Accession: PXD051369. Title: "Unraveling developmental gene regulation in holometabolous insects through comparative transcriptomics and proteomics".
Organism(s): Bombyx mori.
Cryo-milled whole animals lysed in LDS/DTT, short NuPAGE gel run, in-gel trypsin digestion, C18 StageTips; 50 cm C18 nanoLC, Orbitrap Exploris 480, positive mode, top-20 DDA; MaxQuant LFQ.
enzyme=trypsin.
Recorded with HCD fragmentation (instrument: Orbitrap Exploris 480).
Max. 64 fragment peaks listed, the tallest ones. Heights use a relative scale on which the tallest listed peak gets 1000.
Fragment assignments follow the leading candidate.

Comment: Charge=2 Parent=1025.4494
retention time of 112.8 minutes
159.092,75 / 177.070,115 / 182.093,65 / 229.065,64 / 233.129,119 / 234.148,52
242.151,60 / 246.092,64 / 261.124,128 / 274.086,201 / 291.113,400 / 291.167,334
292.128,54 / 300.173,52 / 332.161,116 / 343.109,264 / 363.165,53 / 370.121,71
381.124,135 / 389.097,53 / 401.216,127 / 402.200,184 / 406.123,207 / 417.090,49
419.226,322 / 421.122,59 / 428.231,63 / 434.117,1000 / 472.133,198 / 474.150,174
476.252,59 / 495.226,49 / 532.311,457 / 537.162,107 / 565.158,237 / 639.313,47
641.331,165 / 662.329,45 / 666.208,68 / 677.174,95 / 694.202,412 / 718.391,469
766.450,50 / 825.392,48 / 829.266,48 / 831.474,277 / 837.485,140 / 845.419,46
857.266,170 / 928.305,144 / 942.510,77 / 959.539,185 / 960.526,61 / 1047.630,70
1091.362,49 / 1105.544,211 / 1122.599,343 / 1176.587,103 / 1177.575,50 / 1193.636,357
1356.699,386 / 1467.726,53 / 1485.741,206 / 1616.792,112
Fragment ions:
159.092,immonium W
234.148,y2
242.151,QL internal
246.092,a2
274.086,b2
291.167,y3
292.128,YQ internal
300.173,LW internal
363.165,AYQ internal
401.216,y4-H2O
402.200,y4-NH3
406.123,a3
417.090,b3-NH3
419.226,y4
421.122,C(cam)ME internal
428.231,QLW internal
434.117,b3
476.252,AYQL internal
532.311,y5
537.162,a4
565.158,b4
666.208,a5
677.174,b5-NH3
694.202,b5
718.391,y6
829.266,a6
831.474,y7
857.266,b6
928.305,b7
942.510,y8-NH3
959.539,y8
1091.362,b8
1122.599,y9
1193.636,y10
1356.699,y11
1467.726,y12-H2O
1485.741,y12
1616.792,y13
Call: (fo)-MNC(cam)MEYAYQLWLQGSK
Reliability: 0.90
Modifications: formylation on the N-terminus and carbamidomethylation on C3
Calculated mass: 2048.8794 Da
Share of listed intensity explained: 71%
Bonds covered: 13 of 15
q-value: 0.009
Precursor neutral mass: 2048.884 Da
Order not shown by the fragments: M1-N2, S15-K16